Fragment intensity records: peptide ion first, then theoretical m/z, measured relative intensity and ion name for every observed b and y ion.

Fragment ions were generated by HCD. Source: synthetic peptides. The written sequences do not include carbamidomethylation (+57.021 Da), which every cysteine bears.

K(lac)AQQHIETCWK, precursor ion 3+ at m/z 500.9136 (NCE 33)
147.113[100] "y1", 333.192[31] "y2", 665.337[26] "b5"
272.160[23] "b2", 400.219[18] "b3", 333.172[16] "b5 2+"
528.278[12] "b4", 454.235[7] "b7 2+", 907.463[6] "b7"
778.421[4] "b6", 1008.511[3] "b8"

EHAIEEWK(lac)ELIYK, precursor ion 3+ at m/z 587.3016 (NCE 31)
147.113[100] "y1", 665.387[71] "y5", 310.176[58] "y2"
580.273[49] "b5", 865.503[40] "y6", 451.230[37] "b4"
423.260[32] "y3", 338.146[27] "b3", 709.315[26] "b6"
267.109[23] "b2", 536.344[19] "y4", 895.394[15] "b7"
226.119[14] "b4 2+", 655.337[8] "y9 2+", 807.396[7] "b12 2+"
1224.553[7] "b9", 669.322[2] "b10 2+"

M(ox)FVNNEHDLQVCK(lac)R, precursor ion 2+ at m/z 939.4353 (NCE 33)
175.119[100] "y1", 295.111[99] "b2", 394.180[80] "b3"
375.235[33] "y2", 1003.394[23] "b8", 622.265[16] "b5"

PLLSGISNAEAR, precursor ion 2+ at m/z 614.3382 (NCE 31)
211.144[100] "b2", 904.448[88] "y9", 1017.532[82] "y10"
817.416[31] "y8", 647.311[27] "y6", 175.119[22] "y1"
324.228[19] "b3", 246.156[19] "y2", 1130.616[17] "y11"
760.395[12] "y7", 411.260[8] "b4", 468.282[7] "b5"
560.279[7] "y5", 446.236[5] "y4", 375.199[3] "y3"
409.212[3] "y8 2+", 509.270[2] "y10 2+", 581.366[2] "b6"
982.520[1] "b10", 668.398[1] "b7", 782.441[1] "b8"
452.728[1] "y9 2+", 853.478[1] "b9", 380.701[1] "y7 2+"

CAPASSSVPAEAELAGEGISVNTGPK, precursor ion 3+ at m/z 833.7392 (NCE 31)
1058.548[100] "y11", 760.329[80] "b8", 872.484[67] "y9"
702.378[62] "y7", 1129.585[48] "y12", 400.165[33] "b4"
516.278[25] "y5", 232.075[24] "b2", 615.346[22] "y6"
402.235[21] "y4", 1001.526[19] "y10", 147.113[17] "y1"
1257.542[14] "b13", 487.197[13] "b5", 1242.669[11] "y13"
870.444[10] "y18 2+", 301.187[9] "y3", 244.166[8] "y2"
1442.749[7] "y15", 1642.828[6] "y17", 1057.462[6] "b11"
621.838[4] "y13 2+", 574.229[3] "b6", 329.128[3] "b3"
928.419[3] "b10", 1086.045[2] "y23 2+", 529.777[1] "y11 2+"
1739.881[1] "y18", 1370.626[1] "b14"

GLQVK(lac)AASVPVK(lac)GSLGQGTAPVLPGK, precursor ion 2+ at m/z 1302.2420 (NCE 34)
301.187[100] "y3", 1677.953[68] "y17", 610.392[47] "y6"
299.171[46] "b3", 147.113[27] "y1", 932.531[27] "y19 2+"
839.480[24] "y17 2+", 839.499[24] "y9", 398.240[23] "b4"
204.134[22] "y2", 414.271[18] "y4", 1024.579[17] "y11"
681.429[16] "y7"